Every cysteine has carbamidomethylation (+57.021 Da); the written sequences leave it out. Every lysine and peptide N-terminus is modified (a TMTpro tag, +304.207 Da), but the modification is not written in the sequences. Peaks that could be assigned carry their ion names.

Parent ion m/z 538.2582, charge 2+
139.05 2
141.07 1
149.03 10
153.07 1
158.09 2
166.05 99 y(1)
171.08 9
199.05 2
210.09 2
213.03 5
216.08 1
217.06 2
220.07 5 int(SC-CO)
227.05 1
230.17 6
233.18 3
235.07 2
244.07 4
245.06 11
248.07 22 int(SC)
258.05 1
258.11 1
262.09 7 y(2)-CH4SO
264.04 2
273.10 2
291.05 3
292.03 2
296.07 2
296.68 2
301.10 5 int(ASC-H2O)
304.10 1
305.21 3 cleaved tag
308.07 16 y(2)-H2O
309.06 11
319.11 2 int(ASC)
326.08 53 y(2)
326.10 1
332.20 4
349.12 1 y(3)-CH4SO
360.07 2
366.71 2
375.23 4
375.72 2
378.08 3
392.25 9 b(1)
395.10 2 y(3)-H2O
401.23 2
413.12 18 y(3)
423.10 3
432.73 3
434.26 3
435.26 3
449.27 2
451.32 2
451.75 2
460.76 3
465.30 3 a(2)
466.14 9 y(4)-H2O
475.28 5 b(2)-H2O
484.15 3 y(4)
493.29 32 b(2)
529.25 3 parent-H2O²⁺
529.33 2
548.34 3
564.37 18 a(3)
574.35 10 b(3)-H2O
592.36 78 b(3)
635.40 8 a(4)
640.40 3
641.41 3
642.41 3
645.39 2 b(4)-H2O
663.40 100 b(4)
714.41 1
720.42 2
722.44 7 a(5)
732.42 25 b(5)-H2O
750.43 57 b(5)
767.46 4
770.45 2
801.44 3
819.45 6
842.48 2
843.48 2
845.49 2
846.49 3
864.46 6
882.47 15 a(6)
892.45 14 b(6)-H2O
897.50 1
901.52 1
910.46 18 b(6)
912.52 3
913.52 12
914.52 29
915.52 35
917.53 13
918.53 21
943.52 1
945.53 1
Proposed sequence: STVASCM(+15.99) (secure)
Mods: oxidation on M7
Elemental formula: C36[13C]7H75N9[15N]2O16S2
Monoisotopic mass: 1074.5010 Da
Explained intensity: 68%
Cleavages seen: 6 of 6
Protein's organism: Mus musculus
Residues whose order the peaks leave open: none

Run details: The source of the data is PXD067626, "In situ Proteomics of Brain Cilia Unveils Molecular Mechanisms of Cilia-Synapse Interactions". organism=Mus musculus. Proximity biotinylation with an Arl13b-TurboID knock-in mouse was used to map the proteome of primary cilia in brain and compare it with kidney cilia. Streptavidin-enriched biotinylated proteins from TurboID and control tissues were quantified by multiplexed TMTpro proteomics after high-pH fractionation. Conditions of this sample: extract: streptavidin-enriched biotinylated proteins; fraction: fraction 4. The protein sample was treated with trypsin for digestion. The fragments were produced by HCD.